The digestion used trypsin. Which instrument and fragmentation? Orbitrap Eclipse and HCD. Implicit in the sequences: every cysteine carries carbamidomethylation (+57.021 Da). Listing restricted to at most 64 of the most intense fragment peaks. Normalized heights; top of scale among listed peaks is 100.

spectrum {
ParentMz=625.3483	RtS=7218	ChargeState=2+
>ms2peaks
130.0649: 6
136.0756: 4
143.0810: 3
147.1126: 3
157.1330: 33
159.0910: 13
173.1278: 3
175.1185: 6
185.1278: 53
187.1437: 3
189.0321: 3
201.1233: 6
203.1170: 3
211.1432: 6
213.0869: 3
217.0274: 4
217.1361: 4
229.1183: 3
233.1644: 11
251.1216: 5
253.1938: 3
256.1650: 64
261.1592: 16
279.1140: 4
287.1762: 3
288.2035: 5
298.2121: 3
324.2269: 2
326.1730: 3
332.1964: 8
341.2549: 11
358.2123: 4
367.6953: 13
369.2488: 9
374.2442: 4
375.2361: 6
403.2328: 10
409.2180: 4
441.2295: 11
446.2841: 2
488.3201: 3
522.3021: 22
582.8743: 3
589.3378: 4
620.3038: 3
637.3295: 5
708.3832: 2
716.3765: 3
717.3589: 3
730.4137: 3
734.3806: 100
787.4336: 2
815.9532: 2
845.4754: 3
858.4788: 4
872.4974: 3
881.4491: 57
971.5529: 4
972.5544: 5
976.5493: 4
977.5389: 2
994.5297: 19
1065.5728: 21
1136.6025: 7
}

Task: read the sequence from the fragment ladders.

Taking the precursor at m/z 625.3483 with its charge of 2+, we get a neutral mass of 1248.682 Da.

y ladder, read from the C-terminal end, beginning with water plus a proton (19.018):
y1 175.1185: +156.1007 = R
y3 409.2180: +234.0995 = a gap that may be A + Y, or F + S, or H + P (this step gives no order)
y4 522.3021: +113.0841 = L/I
y5 637.3295: +115.0274 = D
y6 734.3806: +97.0511 = P
y7 881.4491: +147.0685 = F
y8 994.5297: +113.0806 = L/I
y9 1065.5728: +71.0431 = A
y10 1136.6025: +71.0297 = A
What is left from the last y ion to MH+: 113.09 = L/I

Stepping through the b ions from the N-terminus, beginning from a proton (1.007):
b2 185.1278: +184.1205 = a gap that may be A + L/I (this step gives no order)
b3 256.1650: +71.0372 = A
b4 369.2488: +113.0838 = L/I

What the steps support is LAALFPDL[234.0995]R; they leave the rest open. Leu and Ile weigh the same, so both are written L.

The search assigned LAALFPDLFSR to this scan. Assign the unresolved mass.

The gap of 234.0995 is FS, calculated 234.100.
The whole peptide comes to 1248.687 Da, against 1248.682 measured.

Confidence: 99%
Explained peaks:
143.0810: int. AA
157.1330: a2
175.1185: y1
185.1278: b2
201.1233: int. DL-CO
213.0869: int. PD
229.1183: int. DL
233.1644: int. LF-CO
256.1650: b3
261.1592: int. LF
326.1730: int. PDL
332.1964: int. ALF
341.2549: a4
358.2123: int. LFP
367.6953: y6++
369.2488: b4
403.2328: int. AALF
409.2180: y3
441.2295: y7++
522.3021: y4
620.3038: y5-NH3
637.3295: y5
716.3765: y6-H2O
717.3589: y6-NH3
734.3806: y6
881.4491: y7
994.5297: y8
1065.5728: y9
1136.6025: y10